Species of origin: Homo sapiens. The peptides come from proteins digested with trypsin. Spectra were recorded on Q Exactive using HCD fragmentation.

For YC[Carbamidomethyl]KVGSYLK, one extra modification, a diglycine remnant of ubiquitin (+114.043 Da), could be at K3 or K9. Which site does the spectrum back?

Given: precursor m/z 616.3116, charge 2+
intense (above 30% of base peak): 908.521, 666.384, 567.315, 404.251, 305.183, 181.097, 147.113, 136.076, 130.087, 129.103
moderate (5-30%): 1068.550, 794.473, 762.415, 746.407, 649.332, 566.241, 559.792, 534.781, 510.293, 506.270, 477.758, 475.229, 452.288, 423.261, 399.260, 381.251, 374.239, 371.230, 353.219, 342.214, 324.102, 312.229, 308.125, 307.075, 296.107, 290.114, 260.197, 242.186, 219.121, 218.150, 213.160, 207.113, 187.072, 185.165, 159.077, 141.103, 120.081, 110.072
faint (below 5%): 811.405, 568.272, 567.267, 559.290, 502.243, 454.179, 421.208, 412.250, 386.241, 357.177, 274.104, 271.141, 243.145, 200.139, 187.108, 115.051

y1 at 147.113, y5 at 567.315 and y6 at 666.384 will fit K3 but will not fit K9. Site assignment: K3 (YC[Carbamidomethyl]K[GG]VGSYLK).

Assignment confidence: 99%
Assignments:
ion	m/z
Y immonium	136.076
y1	147.113
y5	567.315
y1-H2O	129.103
y6	666.384
y7	908.521
y1-NH3	130.087
y2	260.197
b2	324.102
y8++	534.781
int(GSY)	308.125
y3	423.261
y8	1068.550
b3	566.241
a2	296.107
int(K[GG]V)	342.214
int(GSY-H2O)	290.114
y2-H2O	242.186
y4	510.293
int(C[Carbamidomethyl]K[GG]V)	502.243
int(GSYL)	421.208